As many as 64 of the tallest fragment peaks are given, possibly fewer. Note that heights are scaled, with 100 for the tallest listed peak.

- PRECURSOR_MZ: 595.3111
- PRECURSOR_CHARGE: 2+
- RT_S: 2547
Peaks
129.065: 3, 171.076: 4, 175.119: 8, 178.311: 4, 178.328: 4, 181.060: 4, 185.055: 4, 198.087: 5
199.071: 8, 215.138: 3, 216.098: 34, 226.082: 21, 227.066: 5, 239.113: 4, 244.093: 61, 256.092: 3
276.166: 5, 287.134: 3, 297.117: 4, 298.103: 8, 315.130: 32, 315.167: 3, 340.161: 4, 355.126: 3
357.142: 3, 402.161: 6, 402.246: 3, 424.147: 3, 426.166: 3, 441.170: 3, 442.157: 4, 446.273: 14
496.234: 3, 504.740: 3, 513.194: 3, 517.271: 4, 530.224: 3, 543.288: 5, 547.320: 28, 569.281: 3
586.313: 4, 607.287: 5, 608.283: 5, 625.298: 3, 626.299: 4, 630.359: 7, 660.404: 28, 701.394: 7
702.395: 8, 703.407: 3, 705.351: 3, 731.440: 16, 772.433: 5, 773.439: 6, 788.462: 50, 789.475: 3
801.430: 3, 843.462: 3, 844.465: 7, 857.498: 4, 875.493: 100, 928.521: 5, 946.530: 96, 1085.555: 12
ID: NEASGALTGLTR, probability 0.99
Molecular formula: C48H84N16O19
Theoretical neutral mass: 1188.6099 Da
Precursor error: -1.9 ppm
Explained intensity: 77%
Observed mass: 1188.608 Da
Peak identities: 129.065 is GA internal, 175.119 is y1, 215.138 is LT internal, 216.098 is a2, 226.082 is b2-H2O, 227.066 is b2-NH3, 244.093 is b2, 276.166 is y2, 287.134 is a3, 297.117 is b3-H2O, 298.103 is b3-NH3, 315.130 is b3, 402.161 is b4, 441.170 is b5-H2O, 442.157 is b5-NH3, 446.273 is y4, 513.194 is b6-NH3, 530.224 is b6, 547.320 is y5, 586.313 is precursor-H2O(2+), 625.298 is b7-H2O, 660.404 is y6, 731.440 is y7, 788.462 is y8, 875.493 is y9, 928.521 is y10-H2O, 946.530 is y10
Probably mixed in: THTPSTPSQAAALDNLR, 3+, precursor 593.97. Ions: 239.113 is b2, 340.161 is b3, 402.246 is y3, 517.271 is y4, 630.359 is y5, 701.394 is y6, 772.433 is y7, 843.462 is y8

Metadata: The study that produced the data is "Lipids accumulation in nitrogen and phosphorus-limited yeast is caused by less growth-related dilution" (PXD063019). Species in the dataset: Yarrowia lipolytica and Rhodotorula toruloides. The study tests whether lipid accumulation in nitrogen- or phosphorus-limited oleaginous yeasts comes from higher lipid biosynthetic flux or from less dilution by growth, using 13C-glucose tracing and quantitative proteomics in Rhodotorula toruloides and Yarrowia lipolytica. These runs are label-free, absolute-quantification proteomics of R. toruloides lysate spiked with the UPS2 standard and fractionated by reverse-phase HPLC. Proteolysis was carried out with trypsin. For these spectra the fragmentation method was HCD.